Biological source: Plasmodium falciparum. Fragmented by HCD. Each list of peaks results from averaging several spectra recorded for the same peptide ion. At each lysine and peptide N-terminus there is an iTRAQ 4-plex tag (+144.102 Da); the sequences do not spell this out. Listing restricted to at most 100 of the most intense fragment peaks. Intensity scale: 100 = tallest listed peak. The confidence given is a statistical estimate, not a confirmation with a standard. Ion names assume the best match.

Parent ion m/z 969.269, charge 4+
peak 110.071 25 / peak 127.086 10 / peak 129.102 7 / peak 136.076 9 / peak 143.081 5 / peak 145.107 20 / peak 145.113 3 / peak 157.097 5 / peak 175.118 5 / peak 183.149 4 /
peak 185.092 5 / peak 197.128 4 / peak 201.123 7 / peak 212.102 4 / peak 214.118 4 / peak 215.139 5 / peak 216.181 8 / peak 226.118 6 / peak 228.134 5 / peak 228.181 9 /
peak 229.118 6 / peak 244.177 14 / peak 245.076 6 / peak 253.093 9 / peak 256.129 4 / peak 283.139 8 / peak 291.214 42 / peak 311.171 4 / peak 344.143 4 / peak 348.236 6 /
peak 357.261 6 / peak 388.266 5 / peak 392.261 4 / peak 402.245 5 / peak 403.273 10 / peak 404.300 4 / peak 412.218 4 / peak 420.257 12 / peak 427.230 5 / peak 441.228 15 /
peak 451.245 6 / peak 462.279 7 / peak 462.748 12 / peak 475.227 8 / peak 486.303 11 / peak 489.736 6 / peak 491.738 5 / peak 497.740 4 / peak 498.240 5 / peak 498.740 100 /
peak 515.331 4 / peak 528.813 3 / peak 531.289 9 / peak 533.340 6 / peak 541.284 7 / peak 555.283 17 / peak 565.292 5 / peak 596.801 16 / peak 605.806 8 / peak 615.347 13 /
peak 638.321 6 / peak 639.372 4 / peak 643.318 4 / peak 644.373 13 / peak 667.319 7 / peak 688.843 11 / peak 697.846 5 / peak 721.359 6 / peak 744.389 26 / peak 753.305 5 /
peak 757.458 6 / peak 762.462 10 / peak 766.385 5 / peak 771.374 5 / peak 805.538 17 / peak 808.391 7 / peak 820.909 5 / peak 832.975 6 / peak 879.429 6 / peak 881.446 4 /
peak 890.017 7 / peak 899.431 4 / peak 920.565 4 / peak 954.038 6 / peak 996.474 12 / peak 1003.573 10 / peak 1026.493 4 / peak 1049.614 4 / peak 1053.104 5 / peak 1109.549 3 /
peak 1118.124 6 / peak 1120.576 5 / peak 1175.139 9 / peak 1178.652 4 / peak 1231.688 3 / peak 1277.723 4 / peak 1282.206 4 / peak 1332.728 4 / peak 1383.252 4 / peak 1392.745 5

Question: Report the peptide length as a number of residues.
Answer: 28 amino acid residues.

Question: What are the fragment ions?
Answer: 498.740 -> b7(2+), 291.214 -> y1, 744.389 -> b5, 110.071 -> imm. H, 145.107 -> intact tag, 805.538 -> y4, 555.283 -> b8(2+), 596.801 -> b9-18(2+), 441.228 -> b6(2+), 244.177 -> b1, 615.347 -> b4, 996.474 -> b7, 420.257 -> y2, 486.303 -> b3, 1003.573 -> y13(2+), 403.273 -> y4(2+), 253.093 -> int(HD), 1175.139 -> y16(2+), 605.806 -> b9(2+), 216.181 -> a1, 201.123 -> int(DI-28), 489.736 -> b7-18(2+), 832.975 -> y10(2+), 357.261 -> b2, 954.038 -> y12(2+), 533.340 -> y3, 229.118 -> int(DI), 245.076 -> int(DE), 697.846 -> b11-18(2+), 1053.104 -> y14(2+), 820.909 -> b13(2+), 215.139 -> int(IT), 1392.745 -> y9, 402.245 -> y2-18, 1277.723 -> y8, 920.565 -> y5, 197.128 -> int(IT-18), 1178.652 -> y7, 881.446 -> b6, 344.143 -> int(DEV), 1383.252 -> y20(2+), 515.331 -> y3-18, 1332.728 -> y19(2+), 1282.206 -> y18(2+), 1049.614 -> y6, 1231.688 -> y17(2+), 1109.549 -> b8

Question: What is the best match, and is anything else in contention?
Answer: VIEEEHDITTTLDEVVELKDVEEDKIEK (99%)

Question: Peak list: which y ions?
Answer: y1, y2, y3, y4, y5, y6, y7, y8, y9, y10, y12, y13, y14, y16, y17, y18, y19 and y20.

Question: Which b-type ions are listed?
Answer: b1, b2, b3, b4, b5, b6, b7, b8, b9 and b13.

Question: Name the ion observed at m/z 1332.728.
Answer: m/z 1332.728 is identified as y19(2+), representing the last 19 residues (TTLDEVVELKDVEEDKIEK), charge 2+.